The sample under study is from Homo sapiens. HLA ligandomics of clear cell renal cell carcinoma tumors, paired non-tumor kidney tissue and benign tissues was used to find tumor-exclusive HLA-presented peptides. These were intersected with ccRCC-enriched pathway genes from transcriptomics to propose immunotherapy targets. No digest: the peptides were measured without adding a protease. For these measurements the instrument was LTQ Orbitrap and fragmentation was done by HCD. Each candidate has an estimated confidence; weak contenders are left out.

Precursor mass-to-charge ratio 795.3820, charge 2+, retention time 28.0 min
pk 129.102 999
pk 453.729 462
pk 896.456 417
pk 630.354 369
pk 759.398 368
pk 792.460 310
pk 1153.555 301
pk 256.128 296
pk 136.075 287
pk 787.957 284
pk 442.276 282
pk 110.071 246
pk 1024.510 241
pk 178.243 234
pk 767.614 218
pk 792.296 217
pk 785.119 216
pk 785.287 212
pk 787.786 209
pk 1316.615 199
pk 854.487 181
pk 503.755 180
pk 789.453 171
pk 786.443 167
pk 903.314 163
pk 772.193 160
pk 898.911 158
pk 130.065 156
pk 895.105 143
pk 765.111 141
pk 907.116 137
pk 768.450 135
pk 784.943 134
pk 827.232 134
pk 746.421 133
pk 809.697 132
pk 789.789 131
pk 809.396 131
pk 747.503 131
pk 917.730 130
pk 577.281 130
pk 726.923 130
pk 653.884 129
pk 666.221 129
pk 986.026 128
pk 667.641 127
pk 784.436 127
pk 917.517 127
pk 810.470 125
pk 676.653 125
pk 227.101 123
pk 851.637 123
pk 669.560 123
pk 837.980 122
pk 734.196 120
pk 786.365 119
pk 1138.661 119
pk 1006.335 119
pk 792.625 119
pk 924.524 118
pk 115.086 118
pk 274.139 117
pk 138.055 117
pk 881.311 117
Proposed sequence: SSVYEQHESTPLRG
Match probability: 99%
PTMs: none
Mass error: +0.8 ppm
Matched intensity: 28%
Backbone bonds with an ion: 7 of 13
From protein: Fibronectin (FN1, P02751)
Organism: Homo sapiens
Peak labels:
pk 129.102 999 [?]
pk 453.729 462 [?]
pk 896.456 417 [y8]
pk 630.354 369 [y6]
pk 759.398 368 [y7]
pk 792.460 310 [?]
pk 1153.555 301 [y10]
pk 256.128 296 [b3-H2O]
pk 136.075 287 [imm Y]
pk 787.957 284 [?]
pk 442.276 282 [y4]
pk 110.071 246 [imm H]
pk 1024.510 241 [y9]
pk 178.243 234 [?]
pk 767.614 218 [?]
pk 792.296 217 [?]
pk 785.119 216 [?]
pk 785.287 212 [?]
pk 787.786 209 [?]
pk 1316.615 199 [y11]
pk 854.487 181 [?]
pk 503.755 180 [y9-H2O++]
pk 789.453 171 [?]
pk 786.443 167 [?]
pk 903.314 163 [?]
pk 772.193 160 [?]
pk 898.911 158 [?]
pk 130.065 156 [?]
pk 895.105 143 [?]
pk 765.111 141 [?]
pk 907.116 137 [?]
pk 768.450 135 [?]
pk 784.943 134 [?]
pk 827.232 134 [?]
pk 746.421 133 [?]
pk 809.697 132 [?]
pk 789.789 131 [?]
pk 809.396 131 [?]
pk 747.503 131 [?]
pk 917.730 130 [?]
pk 577.281 130 [y10++]
pk 726.923 130 [?]
pk 653.884 129 [?]
pk 666.221 129 [?]
pk 986.026 128 [?]
pk 667.641 127 [?]
pk 784.436 127 [?]
pk 917.517 127 [?]
pk 810.470 125 [?]
pk 676.653 125 [?]
pk 227.101 123 [?]
pk 851.637 123 [?]
pk 669.560 123 [?]
pk 837.980 122 [?]
pk 734.196 120 [?]
pk 786.365 119 [?]
pk 1138.661 119 [?]
pk 1006.335 119 [?]
pk 792.625 119 [?]
pk 924.524 118 [?]
pk 115.086 118 [?]
pk 274.139 117 [b3]
pk 138.055 117 [?]
pk 881.311 117 [?]